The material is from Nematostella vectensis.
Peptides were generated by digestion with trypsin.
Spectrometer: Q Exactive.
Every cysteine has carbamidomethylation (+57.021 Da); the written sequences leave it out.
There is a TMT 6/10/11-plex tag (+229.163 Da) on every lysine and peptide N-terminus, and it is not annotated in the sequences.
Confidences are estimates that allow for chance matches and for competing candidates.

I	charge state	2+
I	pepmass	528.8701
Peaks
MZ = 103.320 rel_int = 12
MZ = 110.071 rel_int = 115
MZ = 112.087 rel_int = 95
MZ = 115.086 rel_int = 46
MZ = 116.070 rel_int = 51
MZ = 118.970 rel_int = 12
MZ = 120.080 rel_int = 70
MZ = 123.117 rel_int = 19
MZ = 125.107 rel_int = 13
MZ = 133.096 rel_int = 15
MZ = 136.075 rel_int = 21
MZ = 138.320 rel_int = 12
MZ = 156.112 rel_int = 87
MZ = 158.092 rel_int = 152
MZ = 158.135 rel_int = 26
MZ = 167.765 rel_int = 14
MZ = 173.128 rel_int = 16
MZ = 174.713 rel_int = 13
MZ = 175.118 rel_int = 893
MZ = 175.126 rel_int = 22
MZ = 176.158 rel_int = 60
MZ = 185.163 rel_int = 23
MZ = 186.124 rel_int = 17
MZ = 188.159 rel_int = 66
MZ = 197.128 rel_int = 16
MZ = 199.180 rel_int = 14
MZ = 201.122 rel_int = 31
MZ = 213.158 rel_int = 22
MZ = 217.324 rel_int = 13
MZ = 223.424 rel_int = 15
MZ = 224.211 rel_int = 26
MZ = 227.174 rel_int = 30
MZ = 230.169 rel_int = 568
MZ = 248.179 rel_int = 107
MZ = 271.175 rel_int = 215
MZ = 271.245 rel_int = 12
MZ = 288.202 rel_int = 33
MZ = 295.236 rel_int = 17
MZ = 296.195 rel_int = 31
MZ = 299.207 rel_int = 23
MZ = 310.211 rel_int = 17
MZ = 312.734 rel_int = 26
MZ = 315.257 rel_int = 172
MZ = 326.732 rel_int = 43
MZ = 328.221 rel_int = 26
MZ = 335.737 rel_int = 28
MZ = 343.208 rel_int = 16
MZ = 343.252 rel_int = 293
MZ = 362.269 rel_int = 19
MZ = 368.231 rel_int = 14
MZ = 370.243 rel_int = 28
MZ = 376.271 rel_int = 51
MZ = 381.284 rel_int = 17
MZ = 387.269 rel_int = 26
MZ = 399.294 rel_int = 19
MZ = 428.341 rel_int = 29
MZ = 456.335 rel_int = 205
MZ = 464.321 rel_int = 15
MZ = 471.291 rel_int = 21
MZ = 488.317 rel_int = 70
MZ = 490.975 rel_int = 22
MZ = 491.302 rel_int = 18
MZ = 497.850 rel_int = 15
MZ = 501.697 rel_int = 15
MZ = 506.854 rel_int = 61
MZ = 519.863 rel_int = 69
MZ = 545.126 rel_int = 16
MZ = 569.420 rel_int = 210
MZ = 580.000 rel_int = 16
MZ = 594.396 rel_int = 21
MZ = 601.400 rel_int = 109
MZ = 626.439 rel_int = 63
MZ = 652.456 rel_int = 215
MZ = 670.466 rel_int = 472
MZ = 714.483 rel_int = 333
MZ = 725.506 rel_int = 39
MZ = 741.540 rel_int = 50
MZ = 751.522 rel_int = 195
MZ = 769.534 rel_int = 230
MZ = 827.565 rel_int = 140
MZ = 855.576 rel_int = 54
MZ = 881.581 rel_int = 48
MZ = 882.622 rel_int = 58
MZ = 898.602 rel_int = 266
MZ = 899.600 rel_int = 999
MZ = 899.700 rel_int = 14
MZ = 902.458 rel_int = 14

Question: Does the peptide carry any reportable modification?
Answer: No, there is none to report.

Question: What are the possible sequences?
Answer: IILTVLR (very high)

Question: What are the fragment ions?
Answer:
175.12	y1
288.20	y2
387.27	y3
488.32	y4
601.40	y5
714.48	y6
343.25	b1
456.34	b2
569.42	b3
670.47	b4
769.53	b5
882.62	b6
158.09	y1-NH3
271.18	y2-NH3
370.24	y3-NH3
471.29	y4-NH3
652.46	b4-H2O
751.52	b5-H2O
315.26	a1
428.34	a2
741.54	a5
519.86	parent-H2O++
173.13	int(TV-CO)
185.16	int(VL-CO)
199.18	int(IL-CO)
201.12	int(TV)
213.16	int(VL)
227.17	int(IL)
310.21	int(ILT-H2O)
328.22	int(ILT)
112.09	imm(R-NH3)
230.17	whole tag

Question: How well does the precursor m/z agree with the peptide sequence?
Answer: The calculated value is m/z 528.8708, and the resulting error is -1.2 ppm.